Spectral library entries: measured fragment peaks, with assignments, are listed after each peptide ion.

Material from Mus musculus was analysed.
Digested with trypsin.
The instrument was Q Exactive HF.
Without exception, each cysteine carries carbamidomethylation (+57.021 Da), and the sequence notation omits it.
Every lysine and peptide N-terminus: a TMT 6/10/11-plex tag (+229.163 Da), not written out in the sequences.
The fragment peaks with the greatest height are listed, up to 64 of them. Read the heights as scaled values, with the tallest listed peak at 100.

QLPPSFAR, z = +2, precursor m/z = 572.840
112.087 5 immonium R-NH3
114.067 3
115.087 6
116.071 6
120.081 32 immonium F
158.093 9 y1-NH3
169.134 9
173.150 7
175.119 34 y1
175.157 5
176.160 8
183.149 20
185.092 3
186.153 8
188.160 9
195.113 3
211.144 8
228.171 6
230.171 100 tag ion
246.156 3 y2
247.197 7
264.135 5 internal PPS-H2O
282.145 10 internal PPS
312.156 6
314.150 3
315.260 11
330.234 25 a1
343.255 13
352.204 5
358.229 68 b1
376.276 14
388.240 14
401.219 7
429.214 7 internal PPSF
443.319 11 a2
447.313 5
456.339 3
471.277 9
471.314 51 b2
472.257 5
500.252 7 internal PPSFA
517.278 9
518.263 8
518.351 10
535.276 30
560.285 6 y5-NH3
577.310 10 y5
614.330 18
628.390 10
640.310 5
657.336 21 y6-NH3
674.363 31 y6
690.397 5
734.442 5 b5-H2O
752.453 10 b5
782.428 14
787.448 9 y7
803.484 3
846.424 3
986.540 11
987.536 17
988.524 9
989.551 14
990.545 14
Est. probability: 99%

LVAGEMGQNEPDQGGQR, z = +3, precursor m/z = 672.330
101.072 15 immonium Q
102.056 9 immonium E
104.054 27 immonium M
110.072 18
112.088 4 immonium R-NH3
136.076 15
158.093 6 y1-NH3
169.061 5 internal GE-H2O
175.119 21 y1
181.061 5
185.092 4 internal PD-CO
186.088 11 internal GQ
187.072 4 internal GE
189.070 3 internal MG
199.072 4
209.092 3
213.087 7 internal PD
216.099 4 internal NE-CO
221.104 4
225.099 3
226.083 16 internal NE-H2O
230.114 3
230.171 37 tag ion
235.119 3
243.110 6 internal QN
244.093 12 internal NE
266.078 3
283.104 7
285.694 5
315.260 11 a1
326.146 5
327.130 6
338.099 4
341.147 6 internal NEP
343.255 30 b1
345.140 4
354.141 3
360.199 5 y3
368.732 4
376.276 39
400.193 4 y4-NH3
414.328 6 a2
417.221 15 y4
442.324 28 b2
473.330 27
513.361 25 b3
527.269 6
528.253 15 y5-NH3
545.280 50 y5
570.383 63 b4
575.251 4
660.307 11 y6
698.425 5
699.426 100 b5
740.335 5 y7-NH3
757.361 60 y7
802.467 3 a6
830.468 13 b6
868.393 6 y8-H2O
886.403 5 y8
887.490 11 b7
904.514 4
1000.447 9 y9
1015.541 5 b8
Est. probability: 90%

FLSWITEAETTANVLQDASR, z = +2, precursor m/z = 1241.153
112.076 5
112.087 4 immonium R-NH3
120.081 10 immonium F
136.076 5
158.093 11 y1-NH3
159.092 3 immonium W
162.092 4
173.150 10
175.119 24 y1
185.092 4
186.154 4
188.160 5
190.123 3
195.113 5
197.130 3
201.088 4 internal EA
230.171 100 tag ion
245.125 3 y2-NH3
302.588 8
333.189 49 y3
349.244 34 a1
357.179 3 internal LQD
376.276 12
377.239 85 b1
448.216 3 y4
462.328 17 a2
489.355 3
490.324 41 b2
506.061 4
544.807 3
547.339 3
549.359 12 a3
554.347 4
558.847 3
559.345 20 b3-H2O
576.273 4 y5
577.356 69 b3
589.331 4
599.375 3
637.393 3
647.399 3
673.421 4
686.427 4
689.360 6 y6
699.691 3
717.435 5
728.456 5
735.442 25 a4
745.425 15 b4-H2O
763.437 29 b4
876.524 19 b5
902.473 3 y8
973.509 4 y9
977.568 11 b6
1019.326 3
1106.614 9 b7
1175.599 10 y11
1304.638 4 y12
1306.684 3 b9
1375.675 4 y13
1504.723 6 y14
1605.773 14 y15
1718.862 3 y16
2280.819 4
Est. probability: 99%

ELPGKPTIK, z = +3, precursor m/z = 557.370
110.072 9
155.126 2
158.136 2
172.108 2
173.150 9
175.120 2
175.157 2
176.160 6
182.779 2
186.153 7
188.160 8
204.620 2
214.625 8
229.167 3
230.171 100 tag ion
248.181 2
273.213 2
275.048 2
331.218 20 a1
343.253 2
359.213 58 b1
376.276 29 y1
430.286 2
441.776 2
443.282 2
444.304 13 a2
447.313 6
472.298 24 b2
473.331 3
478.323 2
484.345 3
489.325 2
489.360 10 y2
492.320 9 b5++
512.342 10 internal PGK
517.320 2
533.343 2
551.371 2 y6++
577.376 2
590.409 6 y3
599.900 23 y7++
625.420 2 internal LPGK
626.372 2 b4
643.400 3
656.442 3 y8++
687.462 46 y4
744.447 3
756.482 2
756.984 14
758.483 8
798.507 2
801.513 2
823.521 2 internal PGKPTI
825.510 2
826.505 3
828.518 3
829.512 7
894.536 2
1040.671 2
1041.667 11
1044.682 5
1353.844 2
1361.842 2
1362.843 2
Est. probability: 99%